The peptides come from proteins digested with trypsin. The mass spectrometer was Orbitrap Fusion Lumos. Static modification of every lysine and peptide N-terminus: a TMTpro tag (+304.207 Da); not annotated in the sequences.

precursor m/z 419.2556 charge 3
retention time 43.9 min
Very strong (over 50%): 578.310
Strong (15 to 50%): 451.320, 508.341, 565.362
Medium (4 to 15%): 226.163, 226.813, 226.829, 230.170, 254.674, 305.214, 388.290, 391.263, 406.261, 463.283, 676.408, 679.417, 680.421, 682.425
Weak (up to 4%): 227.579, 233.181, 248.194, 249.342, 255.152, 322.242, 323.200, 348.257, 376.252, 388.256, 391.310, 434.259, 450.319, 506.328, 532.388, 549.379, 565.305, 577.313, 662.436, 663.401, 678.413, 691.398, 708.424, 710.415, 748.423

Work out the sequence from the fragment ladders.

The precursor ion (m/z 419.2556, charge 3+) has a neutral mass of 1254.745 Da.

The y-ion series, read from the C-terminus, with a start of 19.018 (water plus a proton):
y1 451.320: +432.302 = K(+304.21)
y2 508.341: +57.021 = G
y3 565.362: +57.021 = G
Mass difference, last y ion to MH+: 690.39 = a gap, left open

b ions read from the N-terminal end; the starting point is a proton (1.007):
b1 406.261: +405.254 = T with the terminal +304.21
b2 463.283: +57.022 = G
b3 578.310: +115.027 = D
b4 691.398: +113.088 = L/I
Last b -> MH+ - H2O (whole peptide): 546.34 = a gap that fits K(+304.21) + N (order open)

Answer: the peptide is TGDLGGK, with calculated mass 1254.743 Da. The masses do not tell L from I, so that choice is not read from the ladders.

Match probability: 95%
Annotation: 226.163 is y1^2 | 254.674 is y2^2 | 305.214 is whole tag | 406.261 is b1 | 451.320 is y1 | 463.283 is b2 | 508.341 is y2 | 565.362 is y3 | 578.310 is b3 | 663.401 is a4 | 691.398 is b4